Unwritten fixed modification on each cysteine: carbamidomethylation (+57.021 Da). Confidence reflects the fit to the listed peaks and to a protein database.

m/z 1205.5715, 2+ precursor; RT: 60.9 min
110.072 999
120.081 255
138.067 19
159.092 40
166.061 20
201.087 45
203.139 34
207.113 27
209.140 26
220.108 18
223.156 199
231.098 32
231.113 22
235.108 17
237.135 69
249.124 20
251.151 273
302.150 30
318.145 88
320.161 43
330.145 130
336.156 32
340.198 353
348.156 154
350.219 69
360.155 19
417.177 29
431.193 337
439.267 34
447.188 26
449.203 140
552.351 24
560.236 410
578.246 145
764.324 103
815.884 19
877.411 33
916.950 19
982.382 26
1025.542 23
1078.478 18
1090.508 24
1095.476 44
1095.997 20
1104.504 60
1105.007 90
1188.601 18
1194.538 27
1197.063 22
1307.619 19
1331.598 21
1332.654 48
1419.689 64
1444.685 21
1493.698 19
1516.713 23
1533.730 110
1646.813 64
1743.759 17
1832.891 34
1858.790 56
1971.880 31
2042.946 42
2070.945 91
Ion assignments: 110.07 -> imm. H, 120.08 -> imm. F, 159.09 -> imm. W, 201.09 -> b2, 203.14 -> y2, 207.11 -> int. SF-CO, 209.14 -> int. VH-CO, 223.16 -> int. HI-CO, 231.10 -> int. TE, 231.11 -> int. FT-H2O, 235.11 -> int. SF, 237.14 -> int. VH, 249.12 -> int. FT, 251.15 -> int. HI, 318.15 -> int. SFT-H2O, 320.16 -> a3, 330.15 -> b3-H2O, 336.16 -> int. SFT, 340.20 -> y3, 348.16 -> b3, 350.22 -> int. LVH, 417.18 -> int. TEW, 431.19 -> b4-H2O, 439.27 -> y4, 449.20 -> b4, 552.35 -> y5, 560.24 -> b5-H2O, 578.25 -> b5, 764.32 -> b6, 877.41 -> b7, 916.95 -> y16++, 1025.54 -> y9, 1078.48 -> b9, 1096.00 -> b19-NH3++, 1104.50 -> b19++, 1105.01 -> b19++ iso1, 1188.60 -> y10, 1197.06 -> precursor-NH3++, 1332.65 -> y12, 1419.69 -> y13, 1516.71 -> y14-NH3, 1533.73 -> y14, 1646.81 -> y15, 1743.76 -> b15, 1832.89 -> y16, 1858.79 -> b16, 1971.88 -> b17, 2042.95 -> a18, 2070.95 -> b18
Proposed sequence: [Acetyl]-ASFTEWLNSGSYSRDDLVHIA [confident]
Modified residues: acetylation on the N-terminus
Molecular formula: C107H156N28O36
Precursor error: +2.0 ppm
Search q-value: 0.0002
Neutral mass: 2409.128 Da

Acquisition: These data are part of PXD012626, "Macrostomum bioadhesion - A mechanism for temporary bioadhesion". Sample organism: Macrostomum lignano. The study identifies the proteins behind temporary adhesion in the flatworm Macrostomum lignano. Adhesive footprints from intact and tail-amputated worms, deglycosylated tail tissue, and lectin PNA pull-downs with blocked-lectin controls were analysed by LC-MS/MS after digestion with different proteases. Experimental condition: strain: DV1; material: tail tissue; extract: deglycosylated. Protein cleavage by Lys-N. Precursors were fragmented using HCD; instrument: Q Exactive.